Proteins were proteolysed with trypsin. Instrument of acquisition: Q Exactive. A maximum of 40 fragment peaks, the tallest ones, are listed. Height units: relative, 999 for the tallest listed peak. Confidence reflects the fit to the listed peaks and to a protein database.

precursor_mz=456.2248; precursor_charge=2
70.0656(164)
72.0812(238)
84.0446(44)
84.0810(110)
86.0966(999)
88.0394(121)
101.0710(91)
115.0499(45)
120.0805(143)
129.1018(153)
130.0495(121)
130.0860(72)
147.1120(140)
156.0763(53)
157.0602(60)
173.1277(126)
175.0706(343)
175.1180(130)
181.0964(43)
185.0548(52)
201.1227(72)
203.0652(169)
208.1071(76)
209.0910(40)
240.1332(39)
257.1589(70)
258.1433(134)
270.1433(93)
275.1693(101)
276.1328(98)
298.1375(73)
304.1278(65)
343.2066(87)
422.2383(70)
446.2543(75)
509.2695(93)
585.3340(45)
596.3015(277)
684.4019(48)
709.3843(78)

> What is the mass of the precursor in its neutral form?
By the relation M = (m/z − 1.00728) × 2, M is 910.435 Da.

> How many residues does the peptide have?
8 residues in total.

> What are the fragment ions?
ion	m/z
y1	147.1120
y2	275.1693
y3	422.2383
y4	509.2695
y5	596.3015
y6	709.3843
b2	203.0652
y1-H2O	129.1018
y1-NH3	130.0860
y2-H2O	257.1589
y2-NH3	258.1433
b2-H2O	185.0548
b3-H2O	298.1375
a1	88.0394
a2	175.0706
int SL-CO	173.1277
int SL	201.1227
int FQ	276.1328
Q-NH3 immonium	84.0446
K-NH3 immonium	84.0810
L/I immonium	86.0966
Q immonium	101.0710
F immonium	120.0805

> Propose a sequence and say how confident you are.
  DSLSSFQK: high, 99%

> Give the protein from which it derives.
Putative Outer membrane chaperone Skp (Modular protein) (NITMOv2_3539, A0A0K2GG71), residues 111 to 118.